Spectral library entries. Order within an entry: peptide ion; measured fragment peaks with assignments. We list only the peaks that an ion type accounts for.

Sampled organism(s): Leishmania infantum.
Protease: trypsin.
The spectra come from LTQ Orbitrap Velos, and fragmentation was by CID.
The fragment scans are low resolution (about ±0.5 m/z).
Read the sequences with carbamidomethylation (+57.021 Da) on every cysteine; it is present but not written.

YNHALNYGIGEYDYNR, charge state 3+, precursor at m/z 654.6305
467.5|18 (b8^2)
486.3|17 (b4)
515.3|40 (y8^2)
523.8|78 (b9^2)
552.5|24 (b10^2)
567.4|36 (y4)
625.7|27 (y10^2)
698.6|24 (b12^2)
730.3|51 (y5)
731.5|15 (y5 13C)
859.4|23 (y6)
916.4|100 (y7)
917.5|50 (y7 13C)
933.5|26 (b8)
1046.6|24 (b9)
Confidence in the match: very high

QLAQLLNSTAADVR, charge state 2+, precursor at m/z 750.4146
274.3|12 (y2)
424.4|8 (b4-17)
531.3|8 (y5)
537.4|15 (b5-17)
650.5|11 (b6-17)
686.7|34 (y13^2)
719.4|20 (y7)
741.3|100 (precursor-18^2)
781.5|9 (b7)
833.5|27 (y8)
834.5|13 (y8 13C)
946.6|20 (y9)
1059.7|11 (y10)
Confidence in the match: very high

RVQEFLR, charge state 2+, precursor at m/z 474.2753
175.1|20 (y1)
384.4|14 (b3)
435.4|39 (y3)
436.3|12 (y3 13C)
465.1|100 (precursor-18^2)
485.3|10 (a4)
513.3|33 (b4)
514.4|9 (b4 13C)
660.4|30 (b5)
661.4|16 (b5 13C)
692.4|10 (y5)
745.5|15 (a6)
773.5|41 (b6)
791.5|17 (y6)
792.6|10 (y6 13C)
Confidence in the match: very high

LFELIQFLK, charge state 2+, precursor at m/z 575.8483
233.2|27 (a2)
261.2|26 (b2)
390.3|21 (b3)
391.3|4 (b3 13C)
407.3|22 (y3)
408.4|8 (y3 13C)
503.3|21 (b4)
504.3|8 (b4 13C)
535.3|39 (y4)
536.3|9 (y4 13C)
588.4|6 (a5)
616.4|18 (b5)
617.4|9 (b5 13C)
648.4|31 (y5)
744.4|17 (b6)
745.5|8 (b6 13C)
761.6|28 (y6)
762.5|17 (y6 13C)
890.6|100 (y7)
1004.6|32 (b8)
1005.7|11 (b8 13C)
1037.7|7 (y8)
Confidence in the match: very high

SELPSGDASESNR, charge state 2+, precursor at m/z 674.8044
217.2|4 (b2)
330.3|7 (b3)
376.3|2 (y3)
496.3|2 (b5-18)
505.2|2 (y4)
510.3|100 (y10^2)
566.9|48 (y11^2)
592.2|4 (y5)
658.2|18 (a7)
663.5|7 (y6)
666.0|97 (precursor-18^2)
778.4|2 (y7)
835.4|3 (y8)
922.6|3 (y9)
1019.5|43 (y10)
1020.5|25 (y10 13C)
1132.5|3 (y11)
1133.6|2 (y11 13C)
Confidence in the match: very high